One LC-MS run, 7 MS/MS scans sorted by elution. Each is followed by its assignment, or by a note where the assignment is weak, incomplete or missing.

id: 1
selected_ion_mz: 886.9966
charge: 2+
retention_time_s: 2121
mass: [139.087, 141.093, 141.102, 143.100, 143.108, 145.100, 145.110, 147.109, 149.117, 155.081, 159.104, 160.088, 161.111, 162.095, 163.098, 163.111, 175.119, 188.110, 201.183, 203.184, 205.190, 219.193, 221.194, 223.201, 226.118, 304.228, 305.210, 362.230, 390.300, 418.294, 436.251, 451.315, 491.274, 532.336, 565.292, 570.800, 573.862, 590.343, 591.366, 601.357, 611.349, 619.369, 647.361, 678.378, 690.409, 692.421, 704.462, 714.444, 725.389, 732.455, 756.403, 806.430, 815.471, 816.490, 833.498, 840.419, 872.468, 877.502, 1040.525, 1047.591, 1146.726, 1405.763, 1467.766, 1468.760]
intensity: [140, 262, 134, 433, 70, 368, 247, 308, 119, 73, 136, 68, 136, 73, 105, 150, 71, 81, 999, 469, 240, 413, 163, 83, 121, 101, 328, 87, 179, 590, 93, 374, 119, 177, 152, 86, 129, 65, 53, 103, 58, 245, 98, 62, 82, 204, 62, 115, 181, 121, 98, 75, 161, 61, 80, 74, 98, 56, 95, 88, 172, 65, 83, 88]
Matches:
#1 (+304.21)-INSITVDNC(+57.02)K(+304.21) at M+1 (near certain, 99%)
PTMs: an iTRAQ 8-plex tag on the N-terminus, carbamidomethylation on C9 and an iTRAQ 8-plex tag on K10; Protein match: Adenylyl cyclase-associated protein 1 (CAP1, Q01518); Location: 367-376; Protein's organism: Homo sapiens; Neutral mass: 1771.979 Da (M+1 peak)
Peak labels:
whole tag: 305.210
a1: 390.300
b1: 418.294
y1: 451.315
b2: 532.336
a3: 591.366
b3-H2O: 601.357
y2: 611.349
b3: 619.369
b4-H2O: 714.444
y3: 725.389
b4: 732.455
b5: 833.498
y4: 840.419
y6: 1040.525
b7: 1047.591

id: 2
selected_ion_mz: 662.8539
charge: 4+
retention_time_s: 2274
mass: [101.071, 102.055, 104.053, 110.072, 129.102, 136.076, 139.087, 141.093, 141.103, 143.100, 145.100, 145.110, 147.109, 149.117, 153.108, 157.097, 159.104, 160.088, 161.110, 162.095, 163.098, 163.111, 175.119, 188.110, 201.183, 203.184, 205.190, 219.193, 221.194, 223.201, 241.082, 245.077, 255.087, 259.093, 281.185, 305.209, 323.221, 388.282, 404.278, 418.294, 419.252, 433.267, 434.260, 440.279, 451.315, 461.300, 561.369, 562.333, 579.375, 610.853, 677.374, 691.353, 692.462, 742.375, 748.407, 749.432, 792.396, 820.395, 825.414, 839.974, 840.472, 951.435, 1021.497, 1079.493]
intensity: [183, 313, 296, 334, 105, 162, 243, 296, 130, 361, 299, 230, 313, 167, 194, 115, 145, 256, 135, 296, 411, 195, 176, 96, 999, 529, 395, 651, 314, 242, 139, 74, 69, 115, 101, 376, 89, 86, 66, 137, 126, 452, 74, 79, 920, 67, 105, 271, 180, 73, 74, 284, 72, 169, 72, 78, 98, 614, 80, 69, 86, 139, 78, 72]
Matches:
#1 (+304.21)-QEEEMQAK(+304.21)EDELQK(+304.21) at M+1 (near certain, 99%)
PTMs: an iTRAQ 8-plex tag on the N-terminus, an iTRAQ 8-plex tag on K8 and an iTRAQ 8-plex tag on K14; Protein match: Myosin-11 (MYH11, P35749); Location: 850-863; Protein's organism: Homo sapiens; Neutral mass: 2647.386 Da (M+1 peak)
Peak labels:
immonium Q: 101.071
immonium E: 102.055
immonium M: 104.053
whole tag: 305.209
b1: 433.267
y1: 451.315
y2: 579.375
K(+304.21)ED internal: 677.374
b3: 691.353
y3: 692.462
AK(+304.21)ED internal: 748.407
y7²⁺: 749.432
a4: 792.396
b4: 820.395
y9-H2O²⁺: 839.974
y9-NH3²⁺: 840.472
b5: 951.435
b6: 1079.493

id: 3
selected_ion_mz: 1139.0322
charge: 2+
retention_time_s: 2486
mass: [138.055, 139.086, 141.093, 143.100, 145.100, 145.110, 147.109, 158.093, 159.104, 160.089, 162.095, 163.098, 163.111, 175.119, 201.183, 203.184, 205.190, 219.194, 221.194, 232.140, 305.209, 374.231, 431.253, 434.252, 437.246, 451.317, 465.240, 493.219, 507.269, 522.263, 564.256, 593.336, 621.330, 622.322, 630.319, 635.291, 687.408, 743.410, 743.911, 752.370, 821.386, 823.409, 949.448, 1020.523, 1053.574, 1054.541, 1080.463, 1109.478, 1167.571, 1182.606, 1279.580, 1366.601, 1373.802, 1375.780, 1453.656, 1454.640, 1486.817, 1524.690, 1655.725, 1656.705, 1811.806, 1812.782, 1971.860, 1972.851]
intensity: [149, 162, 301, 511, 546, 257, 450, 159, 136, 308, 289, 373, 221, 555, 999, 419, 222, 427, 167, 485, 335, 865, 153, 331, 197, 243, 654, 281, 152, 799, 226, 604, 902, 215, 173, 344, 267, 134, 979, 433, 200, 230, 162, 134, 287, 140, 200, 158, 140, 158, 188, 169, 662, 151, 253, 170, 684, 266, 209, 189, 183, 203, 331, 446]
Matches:
#1 (+304.21)-C(+57.02)GVMASSGLC(+57.02)QSVAASC(+57.02)AR at M+1 (near certain, 99%)
PTMs: an iTRAQ 8-plex tag on the N-terminus, carbamidomethylation on C1, carbamidomethylation on C10 and carbamidomethylation on C17; Protein match: Microfibrillar-associated protein 2 (MFAP2, P55001); Location: 160-178; Protein's organism: Homo sapiens; Neutral mass: 2276.050 Da (M+1 peak)
Peak labels:
y1-NH3: 158.093
y1: 175.119
whole tag: 305.209
a1: 437.246
b1: 465.240
y4: 493.219
b2: 522.263
y5: 564.256
a3: 593.336
b3: 621.330
y6: 635.291
b4: 752.370
y8: 821.386
b5: 823.409
y9: 949.448
y10: 1109.478
b9: 1167.571
y12: 1279.580
y13: 1366.601
y14: 1453.656
y15: 1524.690
y16: 1655.725
y18: 1811.806

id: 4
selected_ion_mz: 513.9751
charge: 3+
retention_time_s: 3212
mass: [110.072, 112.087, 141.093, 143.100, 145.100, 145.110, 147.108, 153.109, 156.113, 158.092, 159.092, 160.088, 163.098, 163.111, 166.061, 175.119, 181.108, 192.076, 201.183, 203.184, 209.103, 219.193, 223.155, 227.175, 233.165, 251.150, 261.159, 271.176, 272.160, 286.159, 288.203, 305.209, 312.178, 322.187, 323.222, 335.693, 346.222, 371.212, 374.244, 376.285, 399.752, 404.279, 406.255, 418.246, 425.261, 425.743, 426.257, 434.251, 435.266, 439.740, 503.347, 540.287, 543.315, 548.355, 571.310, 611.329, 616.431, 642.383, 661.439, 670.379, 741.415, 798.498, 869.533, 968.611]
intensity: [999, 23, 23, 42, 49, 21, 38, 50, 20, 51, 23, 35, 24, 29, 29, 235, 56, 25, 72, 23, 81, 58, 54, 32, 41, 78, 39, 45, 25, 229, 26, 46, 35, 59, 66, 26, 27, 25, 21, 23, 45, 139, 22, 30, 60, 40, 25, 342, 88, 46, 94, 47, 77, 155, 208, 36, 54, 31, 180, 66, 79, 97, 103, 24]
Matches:
#1 (+304.21)-EHVAHLLFLR at M+1 (near certain, 99%)
PTMs: an iTRAQ 8-plex tag on the N-terminus; Protein match: Alpha-1-acid glycoprotein 2 (ORM2, P19652); Location: 114-123; Protein's organism: Homo sapiens; Neutral mass: 1538.903 Da (M+1 peak)
Peak labels:
immonium H: 110.072
immonium R-NH3: 112.087
y1-NH3: 158.092
y1: 175.119
AH-CO internal: 181.108
AH internal: 209.103
HL-CO internal: 223.155
LL internal: 227.175
LF-CO internal: 233.165
HL internal: 251.150
LF internal: 261.159
y2-NH3: 271.176
b2²⁺: 286.159
y2: 288.203
whole tag: 305.209
AHL internal: 322.187
b3²⁺: 335.693
b4²⁺: 371.212
LLF internal: 374.244
y6²⁺: 399.752
a1: 406.255
y3-NH3: 418.246
b1: 434.251
y3: 435.266
b5²⁺: 439.740
a2: 543.315
y4: 548.355
b2: 571.310
a3: 642.383
y5: 661.439
b3: 670.379
b4: 741.415
y6: 798.498
y7: 869.533
y8: 968.611

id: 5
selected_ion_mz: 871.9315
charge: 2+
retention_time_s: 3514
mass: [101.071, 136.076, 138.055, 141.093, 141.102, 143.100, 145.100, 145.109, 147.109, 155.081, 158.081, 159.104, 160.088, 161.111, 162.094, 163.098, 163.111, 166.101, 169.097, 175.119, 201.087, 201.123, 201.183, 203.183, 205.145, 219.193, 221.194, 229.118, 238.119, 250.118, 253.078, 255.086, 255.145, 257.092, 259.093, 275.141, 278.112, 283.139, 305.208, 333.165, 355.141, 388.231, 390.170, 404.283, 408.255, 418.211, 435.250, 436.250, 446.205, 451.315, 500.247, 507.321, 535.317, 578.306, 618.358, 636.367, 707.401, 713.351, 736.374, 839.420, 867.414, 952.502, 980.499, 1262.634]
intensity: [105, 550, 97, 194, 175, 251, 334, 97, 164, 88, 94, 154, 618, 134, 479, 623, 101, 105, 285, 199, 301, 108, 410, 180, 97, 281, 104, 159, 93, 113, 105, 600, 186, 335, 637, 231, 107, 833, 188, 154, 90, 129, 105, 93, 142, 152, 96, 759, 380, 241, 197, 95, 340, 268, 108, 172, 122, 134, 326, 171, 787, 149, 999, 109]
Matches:
#1 (+304.21)-TGDTGMLPANYVEA (likely, 65%)
Neutral mass: 1741.848 Da
Peak labels:
immonium Y: 136.076
y2-H2O: 201.087
PAN internal: 283.139
b3: 578.306
b5: 736.374
a6: 839.420
b6: 867.414
a7: 952.502
b7: 980.499
b10: 1262.634

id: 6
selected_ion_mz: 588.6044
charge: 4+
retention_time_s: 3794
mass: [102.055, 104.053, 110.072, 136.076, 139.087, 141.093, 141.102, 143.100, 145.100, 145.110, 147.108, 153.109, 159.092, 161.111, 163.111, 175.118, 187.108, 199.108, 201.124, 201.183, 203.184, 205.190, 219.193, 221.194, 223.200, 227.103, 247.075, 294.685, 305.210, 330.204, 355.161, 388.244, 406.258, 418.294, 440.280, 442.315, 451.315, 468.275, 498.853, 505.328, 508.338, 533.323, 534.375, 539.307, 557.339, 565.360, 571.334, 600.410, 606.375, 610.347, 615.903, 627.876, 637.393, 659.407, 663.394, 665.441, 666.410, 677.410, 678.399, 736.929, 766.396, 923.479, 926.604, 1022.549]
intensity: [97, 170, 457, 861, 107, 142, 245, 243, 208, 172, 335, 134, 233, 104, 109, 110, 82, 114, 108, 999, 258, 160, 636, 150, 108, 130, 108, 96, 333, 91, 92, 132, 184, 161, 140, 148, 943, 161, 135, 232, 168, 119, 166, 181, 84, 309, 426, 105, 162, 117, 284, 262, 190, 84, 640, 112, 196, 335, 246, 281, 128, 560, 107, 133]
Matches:
#1 (+304.21)-LDQRVPQIAFVITGGK(+304.21) at M+1 (near certain, 99%)
PTMs: an iTRAQ 8-plex tag on the N-terminus and an iTRAQ 8-plex tag on K16; Protein match: Collagen alpha-3(VI) chain (COL6A3, P12111); Location: 1739-1754; Protein's organism: Homo sapiens; Neutral mass: 2350.388 Da (M+1 peak)
Peak labels:
whole tag: 305.210
b1: 418.294
y1: 451.315
a2: 505.328
y2: 508.338
b2: 533.323
y3: 565.360
b7²⁺: 571.334
b8²⁺: 627.876
b9²⁺: 663.394
y4: 666.410
b10²⁺: 736.929

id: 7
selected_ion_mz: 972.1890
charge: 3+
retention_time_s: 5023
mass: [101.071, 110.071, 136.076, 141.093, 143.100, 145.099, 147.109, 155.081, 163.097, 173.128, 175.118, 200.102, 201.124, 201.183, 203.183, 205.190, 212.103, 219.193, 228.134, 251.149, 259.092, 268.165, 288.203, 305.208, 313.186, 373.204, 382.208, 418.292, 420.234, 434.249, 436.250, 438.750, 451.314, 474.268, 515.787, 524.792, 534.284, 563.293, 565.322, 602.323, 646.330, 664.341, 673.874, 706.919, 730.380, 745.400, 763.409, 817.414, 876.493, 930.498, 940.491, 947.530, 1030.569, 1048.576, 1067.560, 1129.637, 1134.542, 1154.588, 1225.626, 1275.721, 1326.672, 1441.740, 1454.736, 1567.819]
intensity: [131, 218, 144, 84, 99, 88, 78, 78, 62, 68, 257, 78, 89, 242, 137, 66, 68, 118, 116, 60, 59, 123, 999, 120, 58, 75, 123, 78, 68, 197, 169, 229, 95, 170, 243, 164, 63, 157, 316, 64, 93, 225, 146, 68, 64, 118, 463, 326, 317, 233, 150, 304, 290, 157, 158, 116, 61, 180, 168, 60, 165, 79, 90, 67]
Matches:
#1 (+304.21)-EETVLATVQALQTASHLSQQADLR at M+1 (near certain, 99%)
PTMs: an iTRAQ 8-plex tag on the N-terminus; Protein match: Dolichyl-diphosphooligosaccharide--protein glycosyltransferase subunit 2 (RPN2, P04844); Location: 155-178; Protein's organism: Homo sapiens; Neutral mass: 2913.545 Da (M+1 peak)
Peak labels:
immonium Q: 101.071
immonium H: 110.071
TV-CO internal: 173.128
y1: 175.118
QA internal: 200.102
TV internal: 201.124
VQ internal: 228.134
HL internal: 251.149
y2: 288.203
QAL internal: 313.186
b1: 434.249
y4: 474.268
y9²⁺: 534.284
b2: 563.293
y5: 602.323
b3-H2O: 646.330
b3: 664.341
y6: 730.380
b4-H2O: 745.400
b4: 763.409
y7: 817.414
b5: 876.493
y8: 930.498
b6: 947.530
b7-H2O: 1030.569
b7: 1048.576
y9: 1067.560
b8-H2O: 1129.637
y10: 1154.588
y11: 1225.626
b9: 1275.721
y12: 1326.672
y13: 1454.736
y14: 1567.819

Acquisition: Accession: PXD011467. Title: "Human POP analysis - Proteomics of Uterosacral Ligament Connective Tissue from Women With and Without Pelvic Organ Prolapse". Species sampled: Homo sapiens. Sample details: material: uterosacral ligament connective tissue. Protein digestion was performed with trypsin. Note that the instrument was Q Exactive.